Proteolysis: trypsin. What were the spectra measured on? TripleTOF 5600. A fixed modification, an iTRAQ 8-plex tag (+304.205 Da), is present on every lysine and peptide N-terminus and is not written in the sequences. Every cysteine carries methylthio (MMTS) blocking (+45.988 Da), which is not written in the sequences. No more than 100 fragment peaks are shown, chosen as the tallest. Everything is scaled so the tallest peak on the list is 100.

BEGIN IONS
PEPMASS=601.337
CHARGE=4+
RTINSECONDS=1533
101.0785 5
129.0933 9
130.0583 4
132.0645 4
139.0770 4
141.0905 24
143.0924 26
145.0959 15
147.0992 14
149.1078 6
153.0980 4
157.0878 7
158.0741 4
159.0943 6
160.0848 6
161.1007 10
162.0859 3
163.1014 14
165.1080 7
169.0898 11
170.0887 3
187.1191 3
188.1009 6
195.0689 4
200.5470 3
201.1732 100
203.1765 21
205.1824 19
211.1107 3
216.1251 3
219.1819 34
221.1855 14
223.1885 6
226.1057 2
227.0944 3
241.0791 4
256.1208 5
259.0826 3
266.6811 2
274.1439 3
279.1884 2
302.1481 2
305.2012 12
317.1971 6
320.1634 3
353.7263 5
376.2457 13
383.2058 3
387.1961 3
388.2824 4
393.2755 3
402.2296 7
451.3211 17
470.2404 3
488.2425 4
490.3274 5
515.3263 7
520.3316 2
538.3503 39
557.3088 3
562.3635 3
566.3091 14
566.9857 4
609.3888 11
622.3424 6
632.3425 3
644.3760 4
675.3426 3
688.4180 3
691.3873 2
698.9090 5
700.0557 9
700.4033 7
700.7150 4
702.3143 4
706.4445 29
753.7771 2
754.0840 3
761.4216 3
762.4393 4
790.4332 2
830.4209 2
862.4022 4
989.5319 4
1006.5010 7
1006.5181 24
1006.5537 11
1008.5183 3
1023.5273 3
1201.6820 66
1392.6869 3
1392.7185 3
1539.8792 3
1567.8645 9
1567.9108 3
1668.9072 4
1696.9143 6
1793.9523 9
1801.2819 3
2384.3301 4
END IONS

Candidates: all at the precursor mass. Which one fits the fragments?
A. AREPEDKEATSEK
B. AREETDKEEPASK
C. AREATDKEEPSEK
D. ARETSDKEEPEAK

B (AREETDKEEPASK).

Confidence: almost certain
Fragment ions:
451.3211,y1
538.3503,y2
609.3888,y3
305.2012,y3 2+
706.4445,y4
353.7263,y4 2+
698.9090,y7 2+
376.2457,b1
266.6811,b2 2+
790.4332,b4
1006.5181,b6
1567.8645,b8
1696.9143,b9
566.3091,b9 3+
1793.9523,b10
622.3424,b11 3+
520.3316,y2-H2O
688.4180,y4-H2O
515.3263,b2-NH3
644.3760,b3-NH3
1539.8792,a8
1668.9072,a9
1201.6820,prec 2+